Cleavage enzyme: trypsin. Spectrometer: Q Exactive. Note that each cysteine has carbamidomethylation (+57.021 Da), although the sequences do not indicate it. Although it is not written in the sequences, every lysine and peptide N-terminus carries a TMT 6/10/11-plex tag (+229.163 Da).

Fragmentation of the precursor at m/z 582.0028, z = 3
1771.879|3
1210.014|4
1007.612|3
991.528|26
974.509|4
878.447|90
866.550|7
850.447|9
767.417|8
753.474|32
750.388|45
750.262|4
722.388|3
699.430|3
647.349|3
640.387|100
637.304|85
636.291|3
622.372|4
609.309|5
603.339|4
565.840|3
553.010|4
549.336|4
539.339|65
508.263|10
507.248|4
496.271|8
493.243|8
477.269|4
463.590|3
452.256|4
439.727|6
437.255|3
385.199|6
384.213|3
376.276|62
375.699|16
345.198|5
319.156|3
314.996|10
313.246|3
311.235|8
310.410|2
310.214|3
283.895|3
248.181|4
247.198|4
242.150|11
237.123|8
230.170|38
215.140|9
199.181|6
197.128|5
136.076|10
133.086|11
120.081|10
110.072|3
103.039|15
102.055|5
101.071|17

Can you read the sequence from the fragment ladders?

A neutral mass of 1742.987 Da follows from the precursor at m/z 582.0028 with charge 3+.

Stepping through the y ions from the C-terminus, beginning from water plus a proton (19.018):
y1 376.276: +357.258 = K(+229.16)
y2 539.339: +163.063 = Y
y3 640.387: +101.048 = T
y4 753.474: +113.087 = L/I
y5 866.550: +113.076 = L/I
Beyond the last y ion, up to the whole peptide (MH+): 877.44 = an unresolved gap

b ions read from the N-terminal end; the starting point is a proton (1.007):
b1 345.198: +344.191 = D with the terminal +229.16
b2 508.263: +163.065 = Y
b3 637.304: +129.041 = E
b4 750.388: +113.084 = L/I
b5 878.447: +128.059 = Q
b6 991.528: +113.081 = L/I

DYELQLITYK, calculated mass 1742.986 Da, is the peptide that was matched. Caveat: nothing in these steps tells L from I.

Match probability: 0.99
Peak identities: 376.276 -> y1 | 539.339 -> y2 | 640.387 -> y3 | 753.474 -> y4 | 866.550 -> y5 | 345.198 -> b1 | 508.263 -> b2 | 637.304 -> b3 | 750.388 -> b4 | 878.447 -> b5 | 991.528 -> b6 | 622.372 -> y3-H2O | 974.509 -> b6-NH3 | 609.309 -> a3 | 850.447 -> a5 | 197.128 -> internal-IT-H2O | 215.140 -> internal-IT | 242.150 -> internal-LQ | 101.071 -> Q immonium | 102.055 -> E immonium | 136.076 -> Y immonium | 230.170 -> tag ion